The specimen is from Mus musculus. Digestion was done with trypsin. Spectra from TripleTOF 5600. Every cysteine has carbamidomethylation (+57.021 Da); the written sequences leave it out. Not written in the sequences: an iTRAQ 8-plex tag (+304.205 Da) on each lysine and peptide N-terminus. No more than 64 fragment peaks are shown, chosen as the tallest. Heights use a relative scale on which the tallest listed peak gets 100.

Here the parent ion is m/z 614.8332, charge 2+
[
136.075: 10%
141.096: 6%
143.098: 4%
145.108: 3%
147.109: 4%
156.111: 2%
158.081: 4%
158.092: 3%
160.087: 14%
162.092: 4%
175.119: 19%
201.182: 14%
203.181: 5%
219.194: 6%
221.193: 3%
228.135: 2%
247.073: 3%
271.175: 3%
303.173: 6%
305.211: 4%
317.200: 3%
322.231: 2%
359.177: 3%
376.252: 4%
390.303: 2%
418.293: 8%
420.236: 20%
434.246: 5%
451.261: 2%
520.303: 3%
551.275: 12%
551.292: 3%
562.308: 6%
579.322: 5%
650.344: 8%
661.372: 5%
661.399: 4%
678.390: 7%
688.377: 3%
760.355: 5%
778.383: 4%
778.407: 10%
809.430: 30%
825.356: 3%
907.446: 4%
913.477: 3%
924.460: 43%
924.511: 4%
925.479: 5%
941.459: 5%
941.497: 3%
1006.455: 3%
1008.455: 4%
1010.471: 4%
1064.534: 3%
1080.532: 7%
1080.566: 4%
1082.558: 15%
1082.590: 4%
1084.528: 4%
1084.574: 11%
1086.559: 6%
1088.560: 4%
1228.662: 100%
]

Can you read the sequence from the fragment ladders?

A precursor at m/z 614.8332 with charge 2+ means a neutral mass of 1227.652 Da.

Take water plus a proton (19.018) as the start and read the y series from the C-terminus:
y1 175.119: +156.101 = R
y3 451.261: +276.142 = possibly L/I + Y (order not shown)
y4 579.322: +128.061 = Q
y5 678.390: +99.068 = V
y6 809.430: +131.040 = M
The whole peptide (MH+) lies 419.23 above the last y ion, matching D with the terminal +304.21

The b-ion series, read from the N-terminus, with a start of 1.007 (one proton):
b1 420.236: +419.229 = D with the terminal +304.21
b2 551.275: +131.039 = M
b3 650.344: +99.069 = V
b4 778.407: +128.063 = Q
b5 941.459: +163.052 = Y
Taking water and the last b ion from MH+ leaves 269.19 = possibly L/I + R (order not shown)

Between the cleavages of b 941.459 and y 175.119, by the precursor mass: 113.09 = L/I

Calculated mass 1227.659 Da; matched peptide DMVQYLR. These steps cannot tell L from I.

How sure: firm, 99%
Peak annotations:
175.119 → y(1) +R
451.261 → y(3) +YL
579.322 → y(4) +Q
678.390 → y(5) +V
809.430 → y(6) +M
420.236 → b(1) +D
551.275 → b(2) +M
650.344 → b(3) +V
778.407 → b(4) +Q
941.459 → b(5) +Y
158.092 → y(1)-NH3
271.175 → y(2)-NH3
661.372 → y(5)-NH3
1228.662 → parent
136.075 → imm Y
305.211 → cleaved tag